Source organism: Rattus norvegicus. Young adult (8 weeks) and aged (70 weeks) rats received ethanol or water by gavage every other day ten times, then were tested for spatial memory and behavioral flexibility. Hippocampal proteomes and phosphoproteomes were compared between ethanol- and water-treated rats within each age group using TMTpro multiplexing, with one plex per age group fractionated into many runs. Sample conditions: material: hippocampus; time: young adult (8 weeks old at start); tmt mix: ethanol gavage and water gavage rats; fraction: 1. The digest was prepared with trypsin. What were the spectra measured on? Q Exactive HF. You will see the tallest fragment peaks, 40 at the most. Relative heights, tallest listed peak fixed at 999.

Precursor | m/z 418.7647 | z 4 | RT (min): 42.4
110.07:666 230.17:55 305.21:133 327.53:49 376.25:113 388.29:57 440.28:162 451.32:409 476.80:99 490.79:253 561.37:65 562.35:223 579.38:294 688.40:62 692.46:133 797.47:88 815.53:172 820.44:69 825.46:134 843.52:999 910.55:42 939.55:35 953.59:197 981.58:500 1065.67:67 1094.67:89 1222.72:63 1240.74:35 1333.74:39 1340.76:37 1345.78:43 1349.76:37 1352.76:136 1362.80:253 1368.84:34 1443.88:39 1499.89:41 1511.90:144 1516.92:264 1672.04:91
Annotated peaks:
  451.32 y1
  579.38 y2
  490.79 b5 2+
  562.35 b2
  692.46 y3
  305.21 intact tag
  1672.04 prec
  561.37 y2-H2O
  327.53 b5 3+
Possible sequences: {"EK[TMTpro]YVRLQK[TMTpro]": 0.95}
Modified residues: a TMTpro tag on K2 and a TMTpro tag on K8 | Mass error: -1.9 ppm | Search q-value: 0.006 | Precursor neutral mass: 1671.030 Da